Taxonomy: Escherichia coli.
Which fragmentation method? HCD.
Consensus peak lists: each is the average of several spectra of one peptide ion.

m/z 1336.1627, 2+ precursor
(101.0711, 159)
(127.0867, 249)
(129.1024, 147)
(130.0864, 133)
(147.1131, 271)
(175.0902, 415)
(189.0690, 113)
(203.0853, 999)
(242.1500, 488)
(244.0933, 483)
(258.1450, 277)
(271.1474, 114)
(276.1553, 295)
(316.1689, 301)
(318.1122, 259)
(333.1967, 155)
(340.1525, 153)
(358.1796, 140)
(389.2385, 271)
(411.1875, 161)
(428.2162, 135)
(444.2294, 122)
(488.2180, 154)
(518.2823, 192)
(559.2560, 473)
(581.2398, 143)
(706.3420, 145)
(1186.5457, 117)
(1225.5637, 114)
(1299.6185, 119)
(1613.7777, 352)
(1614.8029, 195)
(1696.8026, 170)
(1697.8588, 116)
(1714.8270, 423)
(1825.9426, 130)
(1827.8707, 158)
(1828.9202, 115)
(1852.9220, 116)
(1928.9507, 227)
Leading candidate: AMLQDIATLTGGTVISEEIGMELEK + a sodium ion in place of a proton (+21.982 Da) (site open), secure
Matched peaks: 101.0711 [immonium Q] | 129.1024 [y1-H2O+] | 130.0864 [y1-NH3+] | 147.1131 [y1+] | 175.0902 [a2+] | 189.0690 [int GM] | 203.0853 [b2+] | 242.1500 [int LQ] | 244.0933 [int QD] | 258.1450 [y2-H2O+] | 276.1553 [y2+] | 316.1689 [b3+] | 318.1122 [int GME] | 389.2385 [y3+] | 428.2162 [int QDIA] | 444.2294 [b4+] | 488.2180 [int MLQD] | 518.2823 [y4+] | 559.2560 [b5+] | 706.3420 [y6+] | 1186.5457 [y10+] | 1299.6185 [y11+] | 1613.7777 [y15+] | 1614.8029 [y15+ M+1] | 1696.8026 [y16-H2O+] | 1714.8270 [y16+] | 1852.9220 [b18+] | 1928.9507 [y18+]